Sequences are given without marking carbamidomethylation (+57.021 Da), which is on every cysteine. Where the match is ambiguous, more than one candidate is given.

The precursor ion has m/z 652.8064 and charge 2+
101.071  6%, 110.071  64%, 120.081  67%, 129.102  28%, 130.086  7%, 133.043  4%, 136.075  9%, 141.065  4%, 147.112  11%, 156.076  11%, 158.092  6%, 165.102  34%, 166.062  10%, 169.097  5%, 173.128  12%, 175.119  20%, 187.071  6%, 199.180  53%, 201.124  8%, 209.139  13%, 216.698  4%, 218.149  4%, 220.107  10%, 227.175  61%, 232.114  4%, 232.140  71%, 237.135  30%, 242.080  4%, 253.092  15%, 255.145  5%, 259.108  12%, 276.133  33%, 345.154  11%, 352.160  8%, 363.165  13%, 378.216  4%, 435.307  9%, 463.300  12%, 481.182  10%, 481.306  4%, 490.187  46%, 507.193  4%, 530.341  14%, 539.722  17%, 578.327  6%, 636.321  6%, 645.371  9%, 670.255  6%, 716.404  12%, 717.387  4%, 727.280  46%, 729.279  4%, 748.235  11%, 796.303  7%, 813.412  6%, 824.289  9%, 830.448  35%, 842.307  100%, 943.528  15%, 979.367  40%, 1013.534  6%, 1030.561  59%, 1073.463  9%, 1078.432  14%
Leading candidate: LIVHN(+0.98)GYCDGR, 0.99
Monoisotopic mass: 1303.5979 Da | Intensity explained: 57% | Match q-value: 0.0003 | Protein match: Retinol-binding protein 4 (RBP4, P02753) | Neutral mass: 1303.598 Da | Order not shown by the fragments: C8-D9
Annotation:
immonium H: 110.071
immonium C(cam): 133.043
immonium Y: 136.075
y1-17: 158.092
y1: 175.119
a2: 199.180
VH-28 internal: 209.139
b2: 227.175
y2: 232.140
VH internal: 237.135
HN(+0.98) internal: 253.092
VHN(+0.98) internal: 352.160
a4: 435.307
b4: 463.300
y8-18^2+: 481.182
y8^2+: 490.187
y4: 507.193
y9^2+: 539.722
b5: 578.327
y5: 670.255
y6: 727.280
y7-18: 824.289
y7: 842.307
y8: 979.367
b9: 1073.463
y9: 1078.432

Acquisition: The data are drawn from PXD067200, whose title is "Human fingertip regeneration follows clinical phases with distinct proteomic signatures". Material from Homo sapiens was analysed. Experimental condition: material: wound fluid; clinical group: fingertip amputation wound; treatment: silicone finger cap. The proteins underwent trypsin digestion. Which instrument? Q Exactive HF.